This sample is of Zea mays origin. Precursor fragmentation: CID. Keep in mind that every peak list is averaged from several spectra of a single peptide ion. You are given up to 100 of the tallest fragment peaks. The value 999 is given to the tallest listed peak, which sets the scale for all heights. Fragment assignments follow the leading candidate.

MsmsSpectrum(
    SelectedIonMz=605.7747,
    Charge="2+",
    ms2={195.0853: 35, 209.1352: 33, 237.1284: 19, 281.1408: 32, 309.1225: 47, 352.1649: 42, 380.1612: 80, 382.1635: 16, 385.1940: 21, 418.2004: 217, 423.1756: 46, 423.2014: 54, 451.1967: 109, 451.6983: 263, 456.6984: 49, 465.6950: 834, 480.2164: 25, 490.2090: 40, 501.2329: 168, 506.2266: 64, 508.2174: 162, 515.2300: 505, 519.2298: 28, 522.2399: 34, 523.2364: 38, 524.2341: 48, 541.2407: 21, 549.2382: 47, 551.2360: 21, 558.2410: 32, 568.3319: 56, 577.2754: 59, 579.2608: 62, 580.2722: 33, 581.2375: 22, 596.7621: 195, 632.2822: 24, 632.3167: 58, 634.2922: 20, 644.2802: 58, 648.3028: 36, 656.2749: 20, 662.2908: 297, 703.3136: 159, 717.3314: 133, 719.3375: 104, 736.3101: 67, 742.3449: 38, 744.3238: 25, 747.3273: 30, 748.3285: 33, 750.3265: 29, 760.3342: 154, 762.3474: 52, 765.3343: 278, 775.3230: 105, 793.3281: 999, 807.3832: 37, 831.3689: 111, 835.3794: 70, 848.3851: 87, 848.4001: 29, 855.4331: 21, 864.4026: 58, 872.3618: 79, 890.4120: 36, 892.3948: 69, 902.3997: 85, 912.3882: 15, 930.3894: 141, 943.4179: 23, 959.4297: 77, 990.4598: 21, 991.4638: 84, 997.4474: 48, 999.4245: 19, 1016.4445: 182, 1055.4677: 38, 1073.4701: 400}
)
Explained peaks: 281.1408 is y2+ +VY, 418.2004 is y3+ +H, 549.2382 is y4+ +M, 703.3136 is y6+ +PG, 352.1649 is y6++, 760.3342 is y7+ +G, 831.3689 is y8+ +A, 902.3997 is y9+ +A, 451.6983 is y9++, 959.4297 is y10+ +G, 480.2164 is y10++, 1016.4445 is y11+ +G, 1073.4701 is y12+ +G, 195.0853 is b2+ +HG, 309.1225 is b4+ +GG, 380.1612 is b5+ +A, 451.1967 is b6+ +A, 508.2174 is b7+ +G, 662.2908 is b9+ +PG, 793.3281 is b10+ +M, 930.3894 is b11+ +H, 465.6950 is b11++, 515.2300 is b12++ +V, 490.2090 is b7-H2O+, 644.2802 is b9-H2O+, 775.3230 is b10-H2O+, 912.3882 is b11-H2O+, 456.6984 is b11-H2O++, 506.2266 is b12-H2O++, 423.2014 is a6+, 634.2922 is a9+, 765.3343 is a10+, 596.7621 is precursor-H2O++, 209.1352 is int(HV-CO), 237.1284 is int(HV), 423.1756 is int(PGMH), 522.2399 is int(PGMHV)
Possible sequences:
1) HGGGAAGPGMHVY (99%)
Modifications: none
Theoretical neutral mass: 1209.5349 Da
Matched intensity: 75%
Bonds covered: 11 of 12
Residues whose order the peaks leave open: P8-G9